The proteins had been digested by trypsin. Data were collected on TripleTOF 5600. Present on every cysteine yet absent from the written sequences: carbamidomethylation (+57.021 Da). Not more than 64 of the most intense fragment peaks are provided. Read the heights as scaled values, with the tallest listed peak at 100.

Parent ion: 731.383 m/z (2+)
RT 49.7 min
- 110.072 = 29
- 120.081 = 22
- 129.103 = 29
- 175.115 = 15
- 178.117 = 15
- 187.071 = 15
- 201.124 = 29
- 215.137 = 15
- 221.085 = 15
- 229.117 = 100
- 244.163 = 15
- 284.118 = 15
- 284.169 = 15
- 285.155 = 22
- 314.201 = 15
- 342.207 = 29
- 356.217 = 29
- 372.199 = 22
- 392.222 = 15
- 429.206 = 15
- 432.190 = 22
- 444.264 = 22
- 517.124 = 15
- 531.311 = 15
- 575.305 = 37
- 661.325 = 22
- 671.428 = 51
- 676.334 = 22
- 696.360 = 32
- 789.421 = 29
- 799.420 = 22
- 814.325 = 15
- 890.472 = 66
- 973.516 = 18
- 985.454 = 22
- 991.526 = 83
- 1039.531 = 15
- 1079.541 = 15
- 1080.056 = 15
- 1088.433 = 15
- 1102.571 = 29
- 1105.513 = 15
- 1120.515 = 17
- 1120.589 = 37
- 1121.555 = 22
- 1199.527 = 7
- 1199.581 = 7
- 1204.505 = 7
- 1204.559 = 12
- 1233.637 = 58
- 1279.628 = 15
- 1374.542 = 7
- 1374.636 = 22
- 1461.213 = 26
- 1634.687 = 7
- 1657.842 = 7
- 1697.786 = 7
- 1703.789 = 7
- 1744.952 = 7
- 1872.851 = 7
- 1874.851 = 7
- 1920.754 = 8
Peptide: DLLETTLTYQHK - 0.99
Modified residues: none | Formula: C65H104N16O22 | Theoretical neutral mass: 1460.7511 Da | Matched intensity: 43% | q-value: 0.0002
Fragment ions: immonium H at 110.07, y(1)-H2O at 129.10, a(2) at 201.12, b(2) at 229.12, y(2) at 284.17, a(3) at 314.20, b(3) at 342.21, int LLE at 356.22, y(5) at 676.33, y(6) at 789.42, y(7) at 890.47, y(8)-H2O at 973.52, y(8) at 991.53, y(9)-H2O at 1102.57, y(10) at 1233.64